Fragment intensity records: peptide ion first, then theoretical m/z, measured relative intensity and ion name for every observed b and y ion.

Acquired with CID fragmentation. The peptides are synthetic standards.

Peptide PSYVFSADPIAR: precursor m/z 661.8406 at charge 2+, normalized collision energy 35
876.457=999 <y8>|456.293=642 <y4>|729.389=592 <y7>|447.224=310 <b4>|
867.388=275 <b8>|642.357=239 <y6>|571.320=235 <y5>|975.526=224 <y9>|
348.155=218 <b3>|594.292=199 <b5>|1138.589=112 <y10>|681.324=57 <b6>|
752.361=55 <b7>|1225.621=41 <y11>|488.267=36 <y9^2+>|246.156=32 <y2>|
1148.562=30 <b11>|1077.525=17 <b10>|613.314=14 <y11^2+>|365.198=14 <y7^2+>|
359.240=11 <y3>|964.441=3 <b9>|185.092=1 <b2>

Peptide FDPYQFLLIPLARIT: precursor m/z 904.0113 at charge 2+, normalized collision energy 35
670.425=999 <y6>|1137.598=536 <b9>|772.964=318 <y13^2+>|783.509=302 <y7>|
1024.514=239 <b8>|844.482=168 <b14^2+>|1009.677=123 <y9>|1156.745=115 <y10>|
896.593=87 <y8>|798.346=75 <b6>|389.251=67 <y3>|787.940=66 <b13^2+>|
911.430=51 <b7>|651.277=49 <b5>|1284.804=34 <y11>|830.477=32 <y14^2+>|
1418.772=20 <b12>|460.288=19 <y4>|523.219=16 <b4>|1347.735=14 <b11>|
573.372=11 <y5>|1574.873=6 <b13>|505.342=6 <y9^2+>|1544.920=6 <y13>|
1234.651=5 <b10>|1447.867=5 <y12>|392.258=3 <y7^2+>|642.906=2 <y11^2+>|
360.155=2 <b3>|263.103=1 <b2>|724.437=1 <y12^2+>|1687.957=1 <b14>

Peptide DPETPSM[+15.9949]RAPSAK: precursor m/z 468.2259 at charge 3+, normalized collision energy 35
480.750=999 <y9^2+>|595.795=999 <y11^2+>|531.274=651 <y10^2+>|443.177=248 <b4>|
213.087=179 <b2>|342.130=176 <b3>|432.224=52 <y8^2+>|628.782=41 <b12^2+>|
629.373=41 <y6>|402.235=28 <y4>|644.322=17 <y12^2+>|315.190=15 <y6^2+>|
627.262=9 <b6>|388.708=8 <y7^2+>|501.221=7 <b9^2+>|147.113=6 <y1>|
540.230=6 <b5>|201.621=5 <y4^2+>|473.272=5 <y5>|218.150=5 <y2>|
465.703=4 <b8^2+>|549.748=3 <b10^2+>|960.493=2 <y9>|863.440=2 <y8>|
153.095=2 <y3^2+>|237.140=2 <y5^2+>|774.297=1 <b7>|1001.436=1 <b9>

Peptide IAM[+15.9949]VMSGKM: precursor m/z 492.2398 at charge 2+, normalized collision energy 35
799.351=999 <y7>|834.421=592 <b8>|400.179=527 <y7^2+>|652.316=471 <y6>|
422.207=432 <y4>|562.273=404 <b5>|553.247=382 <y5>|417.714=350 <b8^2+>|
332.164=346 <b3>|185.128=250 <b2>|870.388=250 <y8>|431.232=204 <b4>|
335.175=151 <y3>|706.326=138 <b7>|150.058=131 <y1>|649.305=126 <b6>|
435.698=110 <y8^2+>|278.153=67 <y2>|277.127=46 <y5^2+>

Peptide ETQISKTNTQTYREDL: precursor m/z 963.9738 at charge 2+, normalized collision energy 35
898.427=999 <b15^2+>|1240.580=621 <y10>|1455.707=374 <y12>|1139.533=344 <y9>|
899.453=317 <y15^2+>|796.384=225 <y6>|1368.675=192 <y11>|728.357=173 <y12^2+>|
695.336=146 <y5>|784.899=143 <y13^2+>|1025.490=140 <y8>|924.442=136 <y7>|
532.273=112 <y4>|1568.792=102 <y13>|902.458=83 <b8>|788.415=82 <b7>|
776.392=79 <b13^2+>|1395.675=61 <b12>|684.841=44 <y11^2+>|472.240=42 <b4>|
359.156=39 <b3>|1232.612=37 <b11>|1131.564=27 <b10>|616.810=26 <b11^2+>|
687.367=26 <b6>|1003.505=23 <b9>|1551.776=18 <b13>|502.256=17 <b9^2+>|
566.286=15 <b10^2+>|559.272=15 <b5>|376.171=11 <y3>|513.249=4 <y8^2+>

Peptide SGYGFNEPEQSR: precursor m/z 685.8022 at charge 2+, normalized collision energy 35
616.305=999 <y5>|859.390=445 <y7>|745.348=276 <y6>|755.299=243 <b7>|
613.775=227 <y10^2+>|1063.480=225 <y9>|512.214=120 <b5>|1006.459=101 <y8>|
1109.453=59 <b10>|262.151=55 <y2>|626.257=55 <b6>|308.124=38 <b3>|
390.210=36 <y3>|981.395=31 <b9>|365.146=30 <b4>|642.286=29 <y11^2+>|
532.244=26 <y9^2+>|1196.485=24 <b11>|519.252=20 <y4>|503.733=17 <y8^2+>|
852.352=9 <b8>|430.199=7 <y7^2+>|373.177=6 <y6^2+>|1226.544=1 <y10>|
1283.565=1 <y11>

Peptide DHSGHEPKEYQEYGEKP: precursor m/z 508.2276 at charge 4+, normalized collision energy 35
479.872=999 <b12^3+>|430.230=730 <y4>|719.305=655 <b12^2+>|593.272=650 <y15^3+>|
593.293=650 <y5>|534.206=568 <b5>|534.227=568 <b13^3+>|590.755=559 <b10^2+>|
499.568=538 <y12^3+>|893.869=410 <b15^2+>|684.328=377 <y11^2+>|638.947=285 <b16^3+>|
638.959=285 <y16^3+>|436.858=256 <b11^3+>|722.336=241 <y6>|332.128=226 <b6^2+>|
297.150=191 <y5^2+>|253.093=177 <b2>|654.784=150 <b11^2+>|663.248=91 <b6>|
267.606=90 <b5^2+>|244.166=89 <y2>|596.248=85 <b15^3+>|394.172=83 <b10^3+>|
800.837=66 <b13^2+>|373.208=55 <y3>|444.702=52 <b8^2+>|425.701=49 <y7^2+>|
553.234=47 <b14^3+>|424.203=32 <y10^3+>|635.801=31 <y10^2+>|829.348=30 <b14^2+>|
564.262=21 <y14^3+>|254.105=21 <b7^3+>|397.147=21 <b4>|340.125=20 <b3>|
748.849=19 <y12^2+>|187.108=18 <y3^2+>|760.301=17 <b7>|380.654=15 <b7^2+>|
850.394=13 <y7>|361.671=13 <y6^2+>|545.255=8 <y13^3+>|170.566=6 <b3^2+>|
178.740=5 <b5^3+>|199.077=5 <b4^2+>|1017.438=4 <b9>|1142.500=4 <y9>|
889.405=4 <y15^2+>|1180.502=3 <b10>|888.396=3 <b8>|507.232=2 <y8^2+>|
1013.457=1 <y8>|509.223=1 <b9^2+>|845.889=1 <y14^2+>

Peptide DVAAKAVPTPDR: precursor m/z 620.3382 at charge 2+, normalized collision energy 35
585.299=999 <y5>|755.405=766 <y7>|684.367=414 <y6>|655.377=397 <b7>|
562.825=273 <y11^2+>|556.309=230 <b6>|513.291=208 <y10^2+>|286.140=201 <b3>|
883.500=191 <y8>|357.177=171 <b4>|442.253=115 <y8^2+>|215.103=84 <b2>|
1065.557=79 <b11>|485.272=75 <b5>|477.772=72 <y9^2+>|954.537=55 <y9>|
387.199=40 <y3>|1025.574=31 <y10>|488.246=24 <y4>|853.478=21 <b9>|
752.430=15 <b8>|175.119=11 <y1>|950.531=5 <b10>|328.192=4 <b7^2+>|
533.282=2 <b11^2+>|290.146=1 <y2>|427.243=1 <b9^2+>|1124.642=1 <y11>|
378.206=1 <y7^2+>

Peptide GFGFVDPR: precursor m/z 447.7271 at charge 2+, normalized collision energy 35
486.267=999 <y4>|690.357=882 <y6>|272.172=586 <y2>|409.187=538 <b4>|
387.199=389 <y3>|508.255=332 <b5>|623.282=286 <b6>|205.097=271 <b2>|
633.336=143 <y5>|262.119=128 <b3>|345.682=85 <y6^2+>|317.171=28 <y5^2+>|
175.119=24 <y1>|720.335=4 <b7>|837.425=1 <y7>

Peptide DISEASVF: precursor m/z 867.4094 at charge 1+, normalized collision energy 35
702.330=999 <b7>|603.262=206 <b6>|516.230=99 <b5>|639.298=59 <y6>|
552.266=32 <y5>|423.224=17 <y4>|352.187=11 <y3>|445.193=8 <b4>|
752.383=7 <y7>|316.150=5 <b3>

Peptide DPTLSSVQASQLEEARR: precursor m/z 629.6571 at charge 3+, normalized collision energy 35
730.876=999 <y13^2+>|687.360=211 <y12^2+>|837.942=187 <y15^2+>|787.418=148 <y14^2+>|
594.310=85 <y10^2+>|643.844=72 <y11^2+>|427.219=56 <b4>|886.469=52 <y16^2+>|
514.251=43 <b5>|601.283=41 <b6>|314.135=35 <b3>|660.342=23 <y5>|
530.281=22 <y9^2+>|828.410=13 <b8>|213.087=12 <b2>|494.762=12 <y8^2+>|
531.300=12 <y4>|773.426=12 <y6>|700.351=11 <b7>|856.926=9 <b16^2+>|
451.246=7 <y7^2+>|901.485=6 <y7>|387.217=5 <y6^2+>|201.632=5 <y3^2+>|
331.220=3 <y2>|986.479=3 <b10>|402.257=2 <y3>|899.447=1 <b9>|
1485.707=1 <b14>|988.517=1 <y8>|1187.613=1 <y10>|1227.622=1 <b12>|
1059.554=1 <y9>|1114.537=1 <b11>|1286.681=1 <y11>|1356.664=1 <b13>|
1556.744=1 <b15>|175.119=1 <y1>